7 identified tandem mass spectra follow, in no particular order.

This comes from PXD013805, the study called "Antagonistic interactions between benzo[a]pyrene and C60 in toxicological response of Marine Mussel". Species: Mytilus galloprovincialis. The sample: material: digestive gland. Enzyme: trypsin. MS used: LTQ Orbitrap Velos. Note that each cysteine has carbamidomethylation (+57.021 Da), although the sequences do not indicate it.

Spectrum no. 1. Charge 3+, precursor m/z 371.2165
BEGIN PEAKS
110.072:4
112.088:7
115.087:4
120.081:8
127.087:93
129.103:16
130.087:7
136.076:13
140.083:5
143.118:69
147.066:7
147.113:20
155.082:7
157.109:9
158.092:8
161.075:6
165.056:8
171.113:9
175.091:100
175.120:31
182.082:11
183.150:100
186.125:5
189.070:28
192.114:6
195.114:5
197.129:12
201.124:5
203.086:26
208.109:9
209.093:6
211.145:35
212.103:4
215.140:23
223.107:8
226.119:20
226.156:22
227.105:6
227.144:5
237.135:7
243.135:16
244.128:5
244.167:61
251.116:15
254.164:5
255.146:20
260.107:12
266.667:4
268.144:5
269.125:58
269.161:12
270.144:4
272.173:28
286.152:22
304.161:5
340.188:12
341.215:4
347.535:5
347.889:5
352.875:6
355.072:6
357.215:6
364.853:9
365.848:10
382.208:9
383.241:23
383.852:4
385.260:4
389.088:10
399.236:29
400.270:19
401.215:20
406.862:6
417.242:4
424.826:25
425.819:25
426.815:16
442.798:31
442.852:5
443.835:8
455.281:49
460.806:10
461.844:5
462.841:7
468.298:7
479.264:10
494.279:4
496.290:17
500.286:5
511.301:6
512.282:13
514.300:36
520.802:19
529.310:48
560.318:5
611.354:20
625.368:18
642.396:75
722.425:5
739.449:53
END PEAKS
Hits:
* AMGLPLERPK [firm, 99%]
Modified residues: none; Precursor mass error: +5.1 ppm; Intensity explained: 38%; Bond coverage: 9 of 9; Protein: Citrate synthase (MGAL_10B048303, A0A8B6C153); Position in protein: 445-454; Precursor neutral mass: 1110.628 Da; Stretches of unproven order: none
Ion assignments: 175.091 [a2], 642.396 [y5], 244.167 [y2], 739.449 [y6], 455.281 [y8 2+], 529.310 [y4], 399.236 [int LER], 203.086 [b2], 383.241 [y3-NH3], 226.156 [y2-H2O], 147.113 [y1], 520.802 [y9 2+], 400.270 [y3], 625.368 [y5-NH3], 496.290 [int PLER], 129.103 [y1-H2O], 512.282 [y4-NH3], 260.107 [b3], 340.188 [int PLE], 112.088 [imm R-NH3], 130.087 [y1-NH3], 511.301 [y4-H2O], 347.535 [y9 3+], 722.425 [y6-NH3]

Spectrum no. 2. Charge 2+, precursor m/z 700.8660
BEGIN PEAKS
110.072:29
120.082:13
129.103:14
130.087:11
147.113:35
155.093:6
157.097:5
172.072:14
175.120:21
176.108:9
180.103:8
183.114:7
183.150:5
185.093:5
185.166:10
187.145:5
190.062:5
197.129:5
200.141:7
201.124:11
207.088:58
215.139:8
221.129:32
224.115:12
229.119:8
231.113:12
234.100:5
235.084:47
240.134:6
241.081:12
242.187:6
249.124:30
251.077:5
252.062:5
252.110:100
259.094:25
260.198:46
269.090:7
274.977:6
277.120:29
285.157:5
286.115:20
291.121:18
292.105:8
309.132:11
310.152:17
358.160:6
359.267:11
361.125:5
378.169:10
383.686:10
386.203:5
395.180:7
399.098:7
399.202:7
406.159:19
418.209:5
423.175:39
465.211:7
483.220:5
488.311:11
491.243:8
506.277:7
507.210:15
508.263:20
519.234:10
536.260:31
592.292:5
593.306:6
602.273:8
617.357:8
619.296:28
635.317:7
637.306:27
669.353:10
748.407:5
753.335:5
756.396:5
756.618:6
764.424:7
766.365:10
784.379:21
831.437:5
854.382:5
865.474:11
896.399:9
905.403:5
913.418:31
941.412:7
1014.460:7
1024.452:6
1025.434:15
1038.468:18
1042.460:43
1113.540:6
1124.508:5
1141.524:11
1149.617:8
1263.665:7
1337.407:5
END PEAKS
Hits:
* HNGNITFEEVIK [firm, 99%]
Modified residues: none; Precursor mass error: +5.6 ppm; Intensity explained: 75%; Bond coverage: 11 of 11; Protein: Large ribosomal subunit protein uL11 (MGAL_10B088256, A0A8B6CEW5); Position in protein: 100-111; Precursor neutral mass: 1399.717 Da; Stretches of unproven order: none
Ion assignments: 252.110 [b2], 235.084 [b2-NH3], 260.198 [y2], 1042.460 [b9], 423.175 [b4], 147.113 [y1], 221.129 [int TF-CO], 913.418 [b8], 536.260 [b5], 249.124 [int TF], 110.072 [imm H], 277.120 [int FE], 619.296 [b6-H2O], 637.306 [b6], 259.094 [int EE], 784.379 [b7], 286.115 [int NGN], 508.263 [a5], 291.121 [b3-H2O], 310.152 [b6-H2O 2+], 507.210 [int TFEE], 1025.434 [b9-NH3], 172.072 [int NG], 129.103 [y1-H2O], 120.082 [imm F], 224.115 [a2], 231.113 [int TF-H2O], 241.081 [int EE-H2O], 488.311 [y4], 309.132 [b3], 1141.524 [b10], 201.124 [int EV-CO], 130.087 [y1-NH3], 359.267 [y3], 865.474 [y7], 383.686 [b7-H2O 2+], 766.365 [b7-H2O], 519.234 [b5-NH3], 378.169 [int TFE], 896.399 [b8-NH3], 1149.617 [y10], 617.357 [y5], 292.105 [b3-NH3], 215.139 [int IT], 229.119 [int EV], 1263.665 [y11], 764.424 [y6], 395.180 [a4], 399.202 [int NGNI], 1024.452 [b9-H2O], 358.160 [int EEV], 242.187 [y2-H2O], 1113.540 [a10], 197.129 [int IT-H2O], 386.203 [int GNIT], 187.145 [int IT-CO], 1124.508 [b10-NH3], 285.157 [int GNI], 234.100 [b2-H2O]

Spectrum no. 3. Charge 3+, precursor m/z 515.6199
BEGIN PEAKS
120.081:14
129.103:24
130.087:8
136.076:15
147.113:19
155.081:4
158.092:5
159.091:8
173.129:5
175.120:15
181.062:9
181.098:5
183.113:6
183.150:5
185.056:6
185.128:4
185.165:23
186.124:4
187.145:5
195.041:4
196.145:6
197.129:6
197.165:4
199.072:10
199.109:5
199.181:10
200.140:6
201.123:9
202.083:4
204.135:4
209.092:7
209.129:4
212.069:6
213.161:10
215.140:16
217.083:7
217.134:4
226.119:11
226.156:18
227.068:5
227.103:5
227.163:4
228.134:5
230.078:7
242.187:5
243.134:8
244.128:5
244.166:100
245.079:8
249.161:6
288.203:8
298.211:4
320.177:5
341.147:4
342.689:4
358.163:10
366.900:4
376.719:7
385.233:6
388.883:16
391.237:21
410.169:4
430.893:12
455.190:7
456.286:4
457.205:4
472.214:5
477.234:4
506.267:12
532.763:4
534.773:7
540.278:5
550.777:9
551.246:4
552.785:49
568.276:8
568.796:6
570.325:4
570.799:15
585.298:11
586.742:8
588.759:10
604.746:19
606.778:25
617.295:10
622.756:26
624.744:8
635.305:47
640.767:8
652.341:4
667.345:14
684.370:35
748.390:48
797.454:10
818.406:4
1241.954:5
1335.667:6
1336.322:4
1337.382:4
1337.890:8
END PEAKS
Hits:
* VLKDNNLIEDFPK [firm, 99%]
Modified residues: none; Precursor mass error: +8.6 ppm; Intensity explained: 43%; Bond coverage: 10 of 12; Protein: Uncharacterized protein (MGAL_10B024051, A0A8B6H8Q8); Position in protein: 62-74; Precursor neutral mass: 1543.838 Da; Stretches of unproven order: V1-L2, K3-D4
Ion assignments: 244.166 [y2], 748.390 [y6], 635.305 [y5], 684.370 [b6], 129.103 [y1-H2O], 185.165 [a2], 391.237 [y3], 147.113 [y1], 226.156 [y2-H2O], 667.345 [b6-NH3], 120.081 [imm F], 506.267 [y4], 797.454 [b7], 213.161 [b2], 617.295 [y5-H2O], 358.163 [int IED], 130.087 [y1-NH3], 568.796 [b10-H2O 2+], 472.214 [int KDNN], 342.689 [b6 2+], 457.205 [int DNNL], 570.325 [b5], 456.286 [b4]

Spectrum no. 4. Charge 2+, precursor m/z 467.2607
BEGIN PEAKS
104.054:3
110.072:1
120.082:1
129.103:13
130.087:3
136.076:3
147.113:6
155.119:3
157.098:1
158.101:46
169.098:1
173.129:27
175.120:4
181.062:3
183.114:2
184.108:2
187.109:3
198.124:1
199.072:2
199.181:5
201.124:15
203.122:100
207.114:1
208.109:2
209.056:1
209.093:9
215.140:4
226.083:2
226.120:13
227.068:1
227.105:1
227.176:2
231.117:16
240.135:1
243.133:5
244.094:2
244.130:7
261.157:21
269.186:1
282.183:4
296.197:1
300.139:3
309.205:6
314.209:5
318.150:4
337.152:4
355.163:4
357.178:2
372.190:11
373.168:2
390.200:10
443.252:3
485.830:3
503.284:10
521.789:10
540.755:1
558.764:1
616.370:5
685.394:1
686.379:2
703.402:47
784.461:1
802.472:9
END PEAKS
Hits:
* MVSLIENK [firm, 99%]
Modified residues: none; Precursor mass error: +7.2 ppm; Intensity explained: 72%; Bond coverage: 7 of 7; Protein: 14-3-3 protein epsilon (MGAL_10B073787, A0A8B6CCD5); Position in protein: 69-76; Precursor neutral mass: 932.507 Da; Stretches of unproven order: none
Ion assignments: 203.122 [a2], 703.402 [y6], 173.129 [int SL-CO], 261.157 [y2], 231.117 [b2], 201.124 [int SL], 129.103 [y1-H2O], 372.190 [y3-H2O], 390.200 [y3], 503.284 [y4], 802.472 [y7], 244.130 [y2-NH3], 147.113 [y1], 314.209 [int SLI], 243.133 [int IE], 199.181 [int LI-CO], 616.370 [y5], 215.140 [int IE-CO], 318.150 [b3], 300.139 [b3-H2O], 104.054 [imm M], 130.087 [y1-NH3], 187.109 [int VS], 443.252 [int SLIE], 226.083 [int EN-H2O], 183.114 [int SL-H2O], 686.379 [y6-NH3], 244.094 [int EN], 227.176 [int LI], 357.178 [int IEN], 169.098 [int VS-H2O], 784.461 [y7-H2O], 685.394 [y6-H2O], 296.197 [int SLI-H2O]

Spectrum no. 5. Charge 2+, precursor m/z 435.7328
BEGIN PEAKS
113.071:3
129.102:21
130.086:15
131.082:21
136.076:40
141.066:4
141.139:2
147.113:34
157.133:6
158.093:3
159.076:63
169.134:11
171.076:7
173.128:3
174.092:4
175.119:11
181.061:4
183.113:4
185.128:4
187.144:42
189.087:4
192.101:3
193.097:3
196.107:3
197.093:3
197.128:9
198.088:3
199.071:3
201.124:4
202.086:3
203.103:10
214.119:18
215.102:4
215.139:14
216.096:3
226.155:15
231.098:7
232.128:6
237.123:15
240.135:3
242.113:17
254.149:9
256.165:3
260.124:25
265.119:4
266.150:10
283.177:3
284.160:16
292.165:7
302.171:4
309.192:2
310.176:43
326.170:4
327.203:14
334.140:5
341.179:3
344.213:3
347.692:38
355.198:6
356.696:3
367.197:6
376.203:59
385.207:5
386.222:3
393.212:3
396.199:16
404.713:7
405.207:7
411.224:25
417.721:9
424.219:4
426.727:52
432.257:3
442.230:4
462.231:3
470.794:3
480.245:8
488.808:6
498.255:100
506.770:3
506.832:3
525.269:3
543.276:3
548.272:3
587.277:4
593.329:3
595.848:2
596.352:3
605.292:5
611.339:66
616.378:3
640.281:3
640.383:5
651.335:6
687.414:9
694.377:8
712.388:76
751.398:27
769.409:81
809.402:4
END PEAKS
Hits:
* TGTLSTYK [firm, 99%]
Modified residues: none; Precursor mass error: +1.8 ppm; Intensity explained: 77%; Bond coverage: 7 of 7; Protein: Elongation factor 2 (MGAL_10B026869, A0A8B6EYD8); Position in protein: 466-473; Precursor neutral mass: 869.451 Da; Stretches of unproven order: none
Ion assignments: 498.255 [y4], 769.409 [y7], 712.388 [y6], 611.339 [y5], 159.076 [b2], 376.203 [y7-H2O 2+], 426.727 [precursor-H2O 2+], 310.176 [y2], 187.144 [int TL-CO], 136.076 [imm Y], 347.692 [y6-H2O 2+], 147.113 [y1], 751.398 [y7-H2O], 260.124 [b3], 411.224 [y3], 131.082 [a2], 129.102 [y1-H2O], 242.113 [b3-H2O], 284.160 [int TLS-H2O], 130.086 [y1-NH3], 237.123 [int TY-CO], 215.139 [int TL], 197.128 [int TL-H2O], 694.377 [y6-H2O], 480.245 [y4-H2O], 171.076 [int ST-H2O], 292.165 [y2-H2O], 355.198 [b4-H2O], 232.128 [a3], 385.207 [y7 2+], 141.066 [b2-H2O], 189.087 [int ST], 183.113 [int LS-H2O], 265.119 [int TY], 442.230 [b5-H2O], 201.124 [int LS], 302.171 [int TLS], 543.276 [b6-H2O], 593.329 [y5-H2O], 356.696 [y6 2+], 173.128 [int LS-CO], 393.212 [y3-H2O]

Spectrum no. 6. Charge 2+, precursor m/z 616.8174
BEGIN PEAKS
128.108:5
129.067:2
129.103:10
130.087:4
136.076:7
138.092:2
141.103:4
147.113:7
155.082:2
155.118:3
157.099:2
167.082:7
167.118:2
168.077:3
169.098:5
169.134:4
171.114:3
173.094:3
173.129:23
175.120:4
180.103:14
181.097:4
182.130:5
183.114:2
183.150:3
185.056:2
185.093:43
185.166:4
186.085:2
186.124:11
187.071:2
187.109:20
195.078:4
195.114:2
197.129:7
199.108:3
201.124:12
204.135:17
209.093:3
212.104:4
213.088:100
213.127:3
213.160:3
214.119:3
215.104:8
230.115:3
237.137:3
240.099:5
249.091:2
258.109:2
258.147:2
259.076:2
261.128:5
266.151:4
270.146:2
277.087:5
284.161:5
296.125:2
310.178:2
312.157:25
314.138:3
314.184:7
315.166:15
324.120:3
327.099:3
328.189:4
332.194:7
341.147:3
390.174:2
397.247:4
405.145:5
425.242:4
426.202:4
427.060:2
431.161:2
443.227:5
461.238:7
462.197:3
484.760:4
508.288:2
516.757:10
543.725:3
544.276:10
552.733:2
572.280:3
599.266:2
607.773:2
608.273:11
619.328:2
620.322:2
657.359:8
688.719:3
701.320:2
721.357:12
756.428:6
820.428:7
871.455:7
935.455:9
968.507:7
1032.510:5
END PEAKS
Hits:
* VTPDVLM[Oxidation]EQGK [firm, 99%]
Modified residues: oxidation on M7; Precursor mass error: +6.8 ppm; Intensity explained: 45%; Bond coverage: 9 of 10; Protein: Citrate synthase (MGAL_10B048303, A0A8B6C153); Position in protein: 387-397; Precursor neutral mass: 1231.620 Da; Stretches of unproven order: V1-T2
Ion assignments: 312.157 [int PDV], 173.129 [a2], 187.109 [y2-NH3], 204.135 [y2], 315.166 [y3-NH3], 201.124 [b2], 721.357 [y6], 186.124 [y2-H2O], 608.273 [y5], 129.103 [y1-H2O], 516.757 [y9 2+], 544.276 [y5-CH4SO], 935.455 [y8], 657.359 [y6-CH4SO], 871.455 [y8-CH4SO], 820.428 [y7], 332.194 [y3], 461.238 [y4], 314.184 [y3-H2O], 147.113 [y1], 968.507 [y9-CH4SO], 756.428 [y7-CH4SO], 1032.510 [y9], 443.227 [y4-H2O], 405.145 [int M[Oxidation]EQ], 130.087 [y1-NH3], 425.242 [int PDVL], 484.760 [y9-CH4SO 2+], 328.189 [int DVL], 572.280 [int PDVLM[Oxidation]], 314.138 [int TPD], 390.174 [int LM[Oxidation]E], 296.125 [y5-NH3 2+], 183.114 [b2-H2O], 701.320 [int PDVLM[Oxidation]E]

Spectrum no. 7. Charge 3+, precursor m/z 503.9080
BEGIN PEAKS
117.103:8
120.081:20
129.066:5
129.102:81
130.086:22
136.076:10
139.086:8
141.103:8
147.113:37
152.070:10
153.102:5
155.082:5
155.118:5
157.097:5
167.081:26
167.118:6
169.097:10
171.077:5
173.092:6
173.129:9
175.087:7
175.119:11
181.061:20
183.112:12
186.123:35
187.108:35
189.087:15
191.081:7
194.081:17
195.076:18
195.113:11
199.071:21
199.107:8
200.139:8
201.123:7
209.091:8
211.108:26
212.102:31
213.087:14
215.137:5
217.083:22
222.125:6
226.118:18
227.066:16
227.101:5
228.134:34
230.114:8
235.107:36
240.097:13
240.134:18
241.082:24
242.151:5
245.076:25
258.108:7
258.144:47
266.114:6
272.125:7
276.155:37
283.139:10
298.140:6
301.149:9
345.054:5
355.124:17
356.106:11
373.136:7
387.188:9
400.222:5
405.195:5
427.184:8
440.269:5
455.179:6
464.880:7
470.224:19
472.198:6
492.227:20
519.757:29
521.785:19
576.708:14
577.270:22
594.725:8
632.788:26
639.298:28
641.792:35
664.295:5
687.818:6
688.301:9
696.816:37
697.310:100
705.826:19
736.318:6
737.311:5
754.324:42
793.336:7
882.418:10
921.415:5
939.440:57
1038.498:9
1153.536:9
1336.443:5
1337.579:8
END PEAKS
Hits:
* VQEDVGKDFSEEK [firm, 99%]
Modified residues: none; Precursor mass error: +1.8 ppm; Intensity explained: 65%; Bond coverage: 12 of 12; Protein: Citrate synthase (MGAL_10B048303, A0A8B6C153); Position in protein: 319-331; Precursor neutral mass: 1508.702 Da; Stretches of unproven order: none
Ion assignments: 697.310 [y12-NH3 2+], 129.102 [y1-H2O], 939.440 [y8], 258.144 [y2-H2O], 754.324 [y6], 276.155 [y2], 147.113 [y1], 696.816 [y12-H2O 2+], 235.107 [int FS], 186.123 [int GK], 641.792 [y11 2+], 228.134 [b2], 519.757 [y9 2+], 639.298 [y5], 632.788 [y11-H2O 2+], 211.108 [b2-NH3], 245.076 [int ED], 217.083 [int SE], 130.086 [y1-NH3], 577.270 [y10 2+], 199.071 [int SE-H2O], 120.081 [imm F], 492.227 [y4], 470.224 [y8 2+], 705.826 [y12 2+], 355.124 [int QED-H2O], 227.066 [int ED-H2O], 189.087 [int SE-CO], 240.097 [int QE-H2O], 882.418 [y7], 387.188 [y3-H2O], 1153.536 [y10], 301.149 [int GKD], 230.114 [int QE-CO], 200.139 [a2], 272.125 [int DVG], 373.136 [int QED], 258.108 [int QE], 736.318 [y6-H2O], 455.179 [b4-NH3], 472.198 [b4], 405.195 [y3], 157.097 [int VG]